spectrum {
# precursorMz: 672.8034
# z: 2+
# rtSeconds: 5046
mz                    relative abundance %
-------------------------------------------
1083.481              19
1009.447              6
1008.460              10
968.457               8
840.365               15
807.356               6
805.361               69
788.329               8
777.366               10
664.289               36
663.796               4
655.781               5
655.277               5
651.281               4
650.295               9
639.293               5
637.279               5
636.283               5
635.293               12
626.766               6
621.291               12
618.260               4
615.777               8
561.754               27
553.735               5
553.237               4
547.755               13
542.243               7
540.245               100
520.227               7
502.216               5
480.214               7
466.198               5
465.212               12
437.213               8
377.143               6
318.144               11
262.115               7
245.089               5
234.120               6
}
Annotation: 234.120 = a2, 245.089 = b2-17, 262.115 = b2, 318.144 = int(PGY), 377.143 = b3, 465.212 = int(PGYF), 480.214 = b8^2, 540.245 = y5, 542.243 = y9^2, 553.237 = b9-17^2, 553.735 = b9-17^2 13C, 561.754 = b9^2, 615.777 = y10^2, 626.766 = b10-17^2, 635.293 = b10^2, 650.295 = b5-18, 651.281 = b5-17, 663.796 = parent-18^2, 664.289 = parent-17^2, 777.366 = a6, 788.329 = b6-17, 805.361 = b6, 840.365 = y7, 968.457 = y8, 1083.481 = y9
Putative peptide: NFDKYHPGYFG
Confidence: 0.99
PTMs: none
Matched intensity: 80%
Bond coverage: 8 of 10
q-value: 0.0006
Protein: Large ribosomal subunit protein uL15 (RPL27A, P46776)
Organism: Homo sapiens
Observed mass: 1343.592 Da
Order taken from the database: Y5-H6, P7-G8

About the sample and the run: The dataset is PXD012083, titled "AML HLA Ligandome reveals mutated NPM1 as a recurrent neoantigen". The sample was obtained from Homo sapiens. Experimental condition: material: peripheral blood mononuclear cells; clinical group: acute myeloid leukemia; extract: HLA-bound peptides (immunoprecipitation). Which protease was used? None; the peptides were measured undigested. Dissociation method: CID.